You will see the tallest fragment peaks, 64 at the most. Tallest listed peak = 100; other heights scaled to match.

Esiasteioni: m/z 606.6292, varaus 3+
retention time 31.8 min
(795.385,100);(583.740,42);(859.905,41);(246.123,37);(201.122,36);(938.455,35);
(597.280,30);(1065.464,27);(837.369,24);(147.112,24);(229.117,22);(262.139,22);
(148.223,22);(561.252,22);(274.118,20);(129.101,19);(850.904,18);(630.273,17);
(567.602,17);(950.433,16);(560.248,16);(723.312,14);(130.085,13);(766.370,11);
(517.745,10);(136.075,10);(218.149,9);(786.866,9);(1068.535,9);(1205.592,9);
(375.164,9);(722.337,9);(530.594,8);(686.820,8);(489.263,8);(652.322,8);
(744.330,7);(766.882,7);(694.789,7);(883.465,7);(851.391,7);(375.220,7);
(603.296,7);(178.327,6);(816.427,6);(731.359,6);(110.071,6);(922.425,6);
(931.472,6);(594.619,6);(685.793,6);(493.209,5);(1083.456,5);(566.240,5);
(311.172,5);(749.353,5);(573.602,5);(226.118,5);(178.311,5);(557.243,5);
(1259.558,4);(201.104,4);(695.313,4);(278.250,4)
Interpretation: VEGAQQHHNDIEEIAK, very high
Theoretical neutral mass: 1816.8704 Da | Mass error: -2.5 ppm | Bonds covered: 10 of 15
Marked peaks:
110.07: H immonium
129.10: y1-H2O
130.09: y1-NH3
147.11: y1
201.12: a2
218.15: y2
229.12: b2
530.59: y14+++
603.30: y10++
731.36: y12++
744.33: b13++
766.88: y13++
786.87: y14-NH3++
795.39: y14++
850.90: y15-H2O++
851.39: y15-NH3++
859.91: y15++
931.47: y8
1068.54: y9
1205.59: y10

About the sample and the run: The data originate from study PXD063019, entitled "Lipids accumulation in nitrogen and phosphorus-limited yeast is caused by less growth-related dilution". Species listed for the study: Yarrowia lipolytica and Rhodotorula toruloides. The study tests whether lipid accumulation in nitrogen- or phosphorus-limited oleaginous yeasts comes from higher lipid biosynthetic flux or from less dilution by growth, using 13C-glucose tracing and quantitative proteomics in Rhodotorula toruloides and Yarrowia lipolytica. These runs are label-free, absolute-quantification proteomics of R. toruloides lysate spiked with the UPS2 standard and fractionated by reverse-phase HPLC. Conditions of this sample: strain: IFO0880; material: cells; method: label-free data-dependent acquisition, Orbitrap Fusion Lumos. The proteins had been digested by trypsin. Ion dissociation was performed by HCD.